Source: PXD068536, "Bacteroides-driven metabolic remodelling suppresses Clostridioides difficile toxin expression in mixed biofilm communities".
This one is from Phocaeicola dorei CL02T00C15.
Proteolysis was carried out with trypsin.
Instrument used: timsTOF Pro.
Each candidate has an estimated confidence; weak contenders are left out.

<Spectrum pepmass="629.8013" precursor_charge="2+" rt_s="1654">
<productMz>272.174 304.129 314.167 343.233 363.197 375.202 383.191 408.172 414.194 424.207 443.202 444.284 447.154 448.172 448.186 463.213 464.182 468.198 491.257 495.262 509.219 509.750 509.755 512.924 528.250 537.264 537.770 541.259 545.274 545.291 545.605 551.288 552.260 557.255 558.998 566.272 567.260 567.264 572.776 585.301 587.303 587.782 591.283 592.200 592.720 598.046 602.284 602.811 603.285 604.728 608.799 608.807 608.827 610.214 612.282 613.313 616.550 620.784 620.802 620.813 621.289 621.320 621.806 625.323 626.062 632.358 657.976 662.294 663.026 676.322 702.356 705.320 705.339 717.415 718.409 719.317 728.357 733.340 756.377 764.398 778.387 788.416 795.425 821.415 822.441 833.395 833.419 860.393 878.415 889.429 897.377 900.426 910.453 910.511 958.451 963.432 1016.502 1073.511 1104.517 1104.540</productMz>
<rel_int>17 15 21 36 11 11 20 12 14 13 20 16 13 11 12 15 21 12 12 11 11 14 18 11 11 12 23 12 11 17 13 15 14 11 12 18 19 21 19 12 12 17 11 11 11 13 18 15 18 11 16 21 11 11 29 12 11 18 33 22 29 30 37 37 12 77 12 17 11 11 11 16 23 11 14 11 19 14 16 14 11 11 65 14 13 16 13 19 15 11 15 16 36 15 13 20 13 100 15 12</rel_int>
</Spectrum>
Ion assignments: y3 +PVK = 343.23; y4 +T = 444.28; y6 +ST = 632.36; y7 +Y = 795.43; y8 +D = 910.45; y9 +Y = 1073.51; y9^2+ = 537.26; b4 = 464.18; y7-NH3 = 778.39; y9-H2O^2+ = 528.25; b4-NH3 = 447.15; b5-NH3 = 610.21; prec-H2O^2+ = 620.80; prec-NH3^2+ = 621.29
Assignment: GQYDYSTTPVK
Confidence: 99%
Modified residues: none; Formula: C56H83N13O20; Theoretical neutral mass: 1257.5877 Da; Mass error: +0.3 ppm; Explained intensity: 26%; Bonds covered: 6 of 10; Measured neutral mass: 1257.588 Da